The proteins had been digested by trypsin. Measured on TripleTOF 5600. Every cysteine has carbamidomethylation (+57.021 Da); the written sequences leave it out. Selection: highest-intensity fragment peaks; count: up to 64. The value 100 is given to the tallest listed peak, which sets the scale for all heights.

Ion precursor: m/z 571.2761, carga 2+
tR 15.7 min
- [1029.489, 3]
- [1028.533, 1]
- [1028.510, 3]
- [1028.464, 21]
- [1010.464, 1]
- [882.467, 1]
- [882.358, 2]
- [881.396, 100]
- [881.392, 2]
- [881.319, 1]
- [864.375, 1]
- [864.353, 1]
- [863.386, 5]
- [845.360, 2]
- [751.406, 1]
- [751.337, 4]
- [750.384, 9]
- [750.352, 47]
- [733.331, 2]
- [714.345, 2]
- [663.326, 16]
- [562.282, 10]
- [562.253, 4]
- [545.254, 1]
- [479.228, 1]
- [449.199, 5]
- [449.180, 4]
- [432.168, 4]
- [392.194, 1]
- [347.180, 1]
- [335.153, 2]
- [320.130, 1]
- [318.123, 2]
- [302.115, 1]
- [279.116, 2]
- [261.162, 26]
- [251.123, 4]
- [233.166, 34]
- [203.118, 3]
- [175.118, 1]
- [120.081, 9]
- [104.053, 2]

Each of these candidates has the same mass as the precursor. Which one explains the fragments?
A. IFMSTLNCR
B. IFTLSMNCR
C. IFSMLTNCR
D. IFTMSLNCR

Answer: A

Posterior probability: 0.99
Assignments: 104.053 is immonium M; 120.081 is immonium F; 175.118 is y1; 233.166 is a2; 251.123 is int FM-CO; 261.162 is b2; 279.116 is int FM; 318.123 is y2-NH3; 335.153 is y2; 392.194 is b3; 432.168 is y3-NH3; 449.199 is y3; 479.228 is b4; 545.254 is y4-NH3; 562.282 is y4; 663.326 is y5; 733.331 is y6-NH3; 750.352 is y6; 863.386 is y7-H2O; 864.375 is y7-NH3; 881.396 is y7; 1010.464 is y8-H2O; 1028.464 is y8